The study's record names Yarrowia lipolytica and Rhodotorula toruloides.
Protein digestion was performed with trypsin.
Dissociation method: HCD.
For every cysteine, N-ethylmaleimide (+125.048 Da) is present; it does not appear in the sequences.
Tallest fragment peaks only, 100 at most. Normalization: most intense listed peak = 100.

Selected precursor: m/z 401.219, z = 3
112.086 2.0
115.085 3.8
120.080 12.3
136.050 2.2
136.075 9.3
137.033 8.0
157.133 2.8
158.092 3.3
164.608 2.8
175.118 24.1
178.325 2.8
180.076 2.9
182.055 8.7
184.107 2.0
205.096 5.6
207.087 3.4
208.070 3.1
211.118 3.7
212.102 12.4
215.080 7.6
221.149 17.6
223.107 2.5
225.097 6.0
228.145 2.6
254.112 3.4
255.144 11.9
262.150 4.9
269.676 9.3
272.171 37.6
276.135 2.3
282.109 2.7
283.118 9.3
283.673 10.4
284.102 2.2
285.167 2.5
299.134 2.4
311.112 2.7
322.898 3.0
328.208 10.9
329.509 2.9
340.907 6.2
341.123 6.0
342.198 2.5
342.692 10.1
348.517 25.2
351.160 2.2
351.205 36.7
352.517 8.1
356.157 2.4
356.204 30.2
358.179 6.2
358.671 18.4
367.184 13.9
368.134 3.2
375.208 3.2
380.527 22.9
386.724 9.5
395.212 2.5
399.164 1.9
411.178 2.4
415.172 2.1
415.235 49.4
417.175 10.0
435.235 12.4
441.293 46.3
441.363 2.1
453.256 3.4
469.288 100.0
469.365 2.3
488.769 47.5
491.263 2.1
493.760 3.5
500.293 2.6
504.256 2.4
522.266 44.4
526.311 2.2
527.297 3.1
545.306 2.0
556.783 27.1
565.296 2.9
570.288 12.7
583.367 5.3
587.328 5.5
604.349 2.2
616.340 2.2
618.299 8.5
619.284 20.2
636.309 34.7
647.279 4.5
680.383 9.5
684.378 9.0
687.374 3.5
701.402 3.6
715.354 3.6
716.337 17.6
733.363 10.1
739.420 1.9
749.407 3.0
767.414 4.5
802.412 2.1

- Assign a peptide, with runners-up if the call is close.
    ARGALPNSYPR: 0.99

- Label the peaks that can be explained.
  175.118  y1+
272.171  y2+
435.235  y3+
522.266  y4+
636.309  y5+
733.363  y6+
367.184  y6++
228.145  b2+
285.167  b3+
356.204  b4+
469.288  b5+
283.673  b6++
680.383  b7+
767.414  b8+
158.092  y1-NH3+
255.144  y2-NH3+
504.256  y4-H2O+
618.299  y5-H2O+
619.284  y5-NH3+
715.354  y6-H2O+
716.337  y6-NH3+
358.179  y6-H2O++
358.671  y6-NH3++
211.118  b2-NH3+
749.407  b8-H2O+
375.208  b8-H2O++
328.208  a4+
441.293  a5+
739.420  a8+
395.212  parent-H2O+++
184.107  internal-PN-CO
212.102  internal-PN
299.134  internal-PNS
112.086  imm. R-NH3
136.075  imm. Y

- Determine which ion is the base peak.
  Ion b5+ is the peak at m/z 469.288: the first 5 residues (ARGAL), charge 1+.

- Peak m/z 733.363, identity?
  It is y6+ at m/z 733.363: the last 6 residues (PNSYPR), charge 1+.

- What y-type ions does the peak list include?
  y1, y2, y3, y4, y5 and y6.